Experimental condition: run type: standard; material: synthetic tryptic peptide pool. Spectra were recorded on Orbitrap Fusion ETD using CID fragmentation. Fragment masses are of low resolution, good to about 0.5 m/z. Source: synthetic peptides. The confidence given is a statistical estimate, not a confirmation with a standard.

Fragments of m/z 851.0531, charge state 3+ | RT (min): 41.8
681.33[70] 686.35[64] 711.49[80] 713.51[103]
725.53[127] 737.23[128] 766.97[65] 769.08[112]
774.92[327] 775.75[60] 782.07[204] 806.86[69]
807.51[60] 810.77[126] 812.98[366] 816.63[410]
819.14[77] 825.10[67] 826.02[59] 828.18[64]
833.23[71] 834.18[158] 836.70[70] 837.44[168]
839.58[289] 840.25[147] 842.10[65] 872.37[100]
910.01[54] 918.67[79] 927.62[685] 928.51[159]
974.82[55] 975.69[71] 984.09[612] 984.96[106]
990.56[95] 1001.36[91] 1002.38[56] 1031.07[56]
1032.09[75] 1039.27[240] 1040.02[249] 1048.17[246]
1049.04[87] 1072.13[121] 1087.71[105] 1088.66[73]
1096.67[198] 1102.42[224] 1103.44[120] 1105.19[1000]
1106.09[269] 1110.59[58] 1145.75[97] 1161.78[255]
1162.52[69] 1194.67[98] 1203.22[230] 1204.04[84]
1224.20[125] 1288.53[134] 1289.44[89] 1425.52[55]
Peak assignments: {"b6-NH3": 681.33, "y5": 686.35, "y10²⁺": 713.51, "b11²⁺": 725.53, "y16³⁺": 737.23, "y17³⁺": 774.92, "y11²⁺": 782.07, "y18³⁺": 812.98, "b13²⁺": 840.25, "y6": 872.37, "y13²⁺": 927.62, "y14²⁺": 984.09, "b15²⁺": 990.56, "y7": 1001.36, "y7 iso1": 1002.38, "y15²⁺": 1048.17, "b16²⁺": 1072.13, "y8": 1102.42, "y8 iso1": 1103.44, "y16²⁺": 1105.19, "b17²⁺": 1145.75, "y17²⁺": 1161.78, "b18²⁺": 1203.22, "y9": 1288.53, "y9 iso1": 1289.44, "y10": 1425.52}
Potential peptides: {"DNLNQLYQHHWTEWNYFDK": 0.99}
Modifications: none | Precursor error: +0.9 ppm | Share of listed intensity explained: 57% | Bonds covered: 17 of 18 | Observed mass: 2550.137 Da | Residues whose order the peaks leave open: Y7-Q8